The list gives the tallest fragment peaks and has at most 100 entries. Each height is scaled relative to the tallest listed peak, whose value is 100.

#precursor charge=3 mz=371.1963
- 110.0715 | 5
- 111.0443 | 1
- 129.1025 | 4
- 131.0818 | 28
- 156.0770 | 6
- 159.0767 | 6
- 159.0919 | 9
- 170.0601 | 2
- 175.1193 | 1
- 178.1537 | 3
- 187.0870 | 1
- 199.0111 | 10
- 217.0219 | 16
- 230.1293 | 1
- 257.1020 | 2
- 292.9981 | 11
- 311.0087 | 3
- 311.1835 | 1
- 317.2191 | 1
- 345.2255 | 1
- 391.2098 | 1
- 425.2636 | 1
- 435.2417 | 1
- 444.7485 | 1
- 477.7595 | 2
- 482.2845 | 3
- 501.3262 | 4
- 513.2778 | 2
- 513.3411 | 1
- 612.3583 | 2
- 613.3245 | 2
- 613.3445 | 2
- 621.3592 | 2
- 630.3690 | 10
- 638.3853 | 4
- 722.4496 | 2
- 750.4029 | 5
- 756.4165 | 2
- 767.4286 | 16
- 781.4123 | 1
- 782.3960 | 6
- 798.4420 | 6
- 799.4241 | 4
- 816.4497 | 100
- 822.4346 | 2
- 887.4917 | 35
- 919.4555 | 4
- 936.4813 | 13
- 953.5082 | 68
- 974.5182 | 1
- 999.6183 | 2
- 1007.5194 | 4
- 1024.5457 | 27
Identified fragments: immonium H (110.07), a2+ (131.08), y1+ (156.08), b2+ (159.08), immonium W (159.09), y5-NH3++ (311.18), y3+ (425.26), y4+ (482.28), y5-NH3+ (621.36), y5+ (638.39), y6-NH3+ (750.40), y6+ (767.43), b7-H2O+ (782.40), y7-NH3+ (936.48), y7+ (953.51), y8-NH3+ (1007.52), y8+ (1024.55)
Candidates, best first:
1) SAWERGLRH - 0.99
Modified residues: none | Elemental formula: C48H74N18O13 | Matched intensity: 45% | Bond coverage: 7 of 8 | From protein: Zinc finger CCCH domain-containing protein 18 (ZC3H18, Q86VM9) | Location: 299-307 | Protein's organism: Homo sapiens | Neutral mass: 1110.567 Da

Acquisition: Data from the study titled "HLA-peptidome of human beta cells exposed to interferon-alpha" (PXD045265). The sample was sourced from Homo sapiens. The sample: strain: ECN90 beta-cell line; material: pancreatic beta cells; treatment: interferon-alpha; fraction: odd HPLC fractions pool. No protease was used to prepare these peptides. Data acquired on Q Exactive HF.